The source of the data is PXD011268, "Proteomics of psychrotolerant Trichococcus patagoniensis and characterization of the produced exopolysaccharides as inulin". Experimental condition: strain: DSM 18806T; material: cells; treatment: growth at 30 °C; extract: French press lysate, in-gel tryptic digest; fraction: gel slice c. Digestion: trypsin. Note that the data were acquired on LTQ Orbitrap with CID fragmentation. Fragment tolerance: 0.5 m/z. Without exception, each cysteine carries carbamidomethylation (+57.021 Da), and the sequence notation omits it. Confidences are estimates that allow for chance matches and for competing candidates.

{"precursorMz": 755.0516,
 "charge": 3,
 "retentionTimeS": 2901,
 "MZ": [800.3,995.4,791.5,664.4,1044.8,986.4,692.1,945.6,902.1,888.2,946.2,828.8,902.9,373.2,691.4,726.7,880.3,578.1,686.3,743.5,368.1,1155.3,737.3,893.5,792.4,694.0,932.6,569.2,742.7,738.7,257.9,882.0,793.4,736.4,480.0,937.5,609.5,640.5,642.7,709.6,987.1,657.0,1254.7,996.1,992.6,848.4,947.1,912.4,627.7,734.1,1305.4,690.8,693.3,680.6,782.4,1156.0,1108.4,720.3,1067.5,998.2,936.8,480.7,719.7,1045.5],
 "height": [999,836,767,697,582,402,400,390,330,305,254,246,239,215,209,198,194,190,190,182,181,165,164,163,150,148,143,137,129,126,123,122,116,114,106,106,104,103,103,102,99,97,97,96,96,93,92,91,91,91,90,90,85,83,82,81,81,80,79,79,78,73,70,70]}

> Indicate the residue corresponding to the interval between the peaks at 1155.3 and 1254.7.
The distance between the peaks is 99.4, which fits the residue mass of valine (V), 99.1.

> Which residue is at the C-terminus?
Arginine, i.e. R.

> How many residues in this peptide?
It contains 21 residues.

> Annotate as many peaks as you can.
373.2 y3, 569.2 b11-H2O²⁺, 578.1 b11²⁺, 664.4 y6, 692.1 b13²⁺, 726.7 b14-H2O²⁺, 791.5 b15-H2O²⁺, 800.3 b15²⁺, 828.8 b16²⁺, 880.3 y8, 893.5 b17-H2O²⁺, 902.1 b17²⁺, 936.8 b18-H2O²⁺, 945.6 b18²⁺, 986.4 b19-H2O²⁺, 992.6 b10, 995.4 b19²⁺, 1044.8 b20²⁺, 1108.4 y10, 1155.3 b11, 1254.7 b12

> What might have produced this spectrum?
VGDIGHAIQTYVESEGFSVVR
Confidence in the match: 0.99

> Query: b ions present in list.
b10, b11, b12, b13, b15, b16, b17, b18, b19 and b20.

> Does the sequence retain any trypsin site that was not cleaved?
The peptide contains none.

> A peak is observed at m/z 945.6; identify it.
m/z 945.6: b18²⁺, the first 18 residues (VGDIGHAIQTYVESEGFS), charge 2+.